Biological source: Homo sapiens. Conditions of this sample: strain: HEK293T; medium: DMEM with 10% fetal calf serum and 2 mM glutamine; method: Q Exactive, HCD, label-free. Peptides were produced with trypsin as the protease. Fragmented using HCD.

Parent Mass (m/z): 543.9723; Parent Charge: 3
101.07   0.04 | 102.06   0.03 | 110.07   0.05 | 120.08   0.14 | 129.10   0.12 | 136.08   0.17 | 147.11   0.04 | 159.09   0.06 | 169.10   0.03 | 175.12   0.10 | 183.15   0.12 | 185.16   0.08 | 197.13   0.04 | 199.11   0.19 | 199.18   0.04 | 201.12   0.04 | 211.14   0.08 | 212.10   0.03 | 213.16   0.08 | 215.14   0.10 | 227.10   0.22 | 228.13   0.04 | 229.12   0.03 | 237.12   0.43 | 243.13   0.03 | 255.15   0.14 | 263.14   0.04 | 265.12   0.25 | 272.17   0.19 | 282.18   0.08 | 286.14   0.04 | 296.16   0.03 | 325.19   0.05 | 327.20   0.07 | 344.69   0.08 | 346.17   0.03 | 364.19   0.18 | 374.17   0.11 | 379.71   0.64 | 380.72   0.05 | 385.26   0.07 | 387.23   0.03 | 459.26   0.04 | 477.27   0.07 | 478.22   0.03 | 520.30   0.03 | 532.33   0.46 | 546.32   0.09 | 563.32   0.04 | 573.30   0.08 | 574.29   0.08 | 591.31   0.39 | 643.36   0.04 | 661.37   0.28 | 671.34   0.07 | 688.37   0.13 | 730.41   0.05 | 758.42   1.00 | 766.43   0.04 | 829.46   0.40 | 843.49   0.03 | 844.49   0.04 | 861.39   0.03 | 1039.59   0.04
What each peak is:
| m/z | ion |
|---|---|
| 758.42 | y6 |
| 379.71 | y6(2+) |
| 532.33 | y4 |
| 237.12 | a2 |
| 829.46 | y7 |
| 591.31 | b5 |
| 661.37 | y5 |
| 265.12 | b2 |
| 227.10 | internal PE |
| 199.11 | internal PE-28 |
| 272.17 | y2 |
| 364.19 | b3 |
| 136.08 | imm. Y |
| 255.15 | y2-17 |
| 120.08 | imm. F |
| 688.37 | b6 |
| 183.15 | internal PL-28 |
| 374.17 | internal PEF |
| 175.12 | y1 |
| 573.30 | b5-18 |
| 185.16 | internal VL-28 |
| 213.16 | internal VL |
| 282.18 | internal PLA |
| 211.14 | internal PL |
| 385.26 | y3 |
| 327.20 | internal VLN |
| 671.34 | b6-17 |
| 477.27 | b4 |
| 325.19 | internal LNP |
| 563.32 | a5 |
| 228.13 | internal LN |
| 1039.59 | y9 |
| 459.26 | b4-18 |
| 643.36 | y5-18 |
| 263.14 | internal YV |
| 102.06 | imm. E |
| 520.30 | y9(2+) |
| 169.10 | internal AP |
| 346.17 | b3-18 |
| 212.10 | internal NP |
Candidate sequences: {"TYVLNPLAPEFIPR": "99%"}
Intensity explained: 85% | Backbone bonds with an ion: 12 of 13 | From protein: Probable helicase with zinc finger domain (HELZ, P42694) | Position in protein: 1097-1110 | Order not shown by the fragments: T1-Y2